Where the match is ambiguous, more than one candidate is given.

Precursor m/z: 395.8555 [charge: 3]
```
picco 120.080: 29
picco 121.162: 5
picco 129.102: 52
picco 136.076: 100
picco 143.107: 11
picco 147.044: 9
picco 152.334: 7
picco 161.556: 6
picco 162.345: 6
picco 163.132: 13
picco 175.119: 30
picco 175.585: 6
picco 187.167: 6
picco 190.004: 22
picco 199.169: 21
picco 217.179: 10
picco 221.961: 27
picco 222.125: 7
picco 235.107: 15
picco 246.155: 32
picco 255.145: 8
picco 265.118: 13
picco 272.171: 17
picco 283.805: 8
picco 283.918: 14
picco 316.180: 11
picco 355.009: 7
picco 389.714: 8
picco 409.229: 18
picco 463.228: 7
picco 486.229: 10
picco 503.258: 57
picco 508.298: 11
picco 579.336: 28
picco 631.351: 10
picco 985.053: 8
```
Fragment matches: 175.119 [y_1+ +R], 246.155 [y_2+ +A], 503.258 [y_4+ +QE], 631.351 [y_5+ +K], 316.180 [y_5++], 389.714 [y_6++ +F], 486.229 [y_4-NH3+], 265.118 [a_2+], 120.080 [imm(F)], 136.076 [imm(Y)]
Best candidate: YEDFKQEAR
Confidence in the match: firm, 99%
Next best: none in contention
Modified residues: none; Formula: C52H76N14O18; Monoisotopic mass: 1184.5462 Da; Share of listed intensity explained: 46%; Bonds covered: 5 of 8

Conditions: The peptides come from proteins digested with trypsin. Instrument of acquisition: Orbitrap Fusion.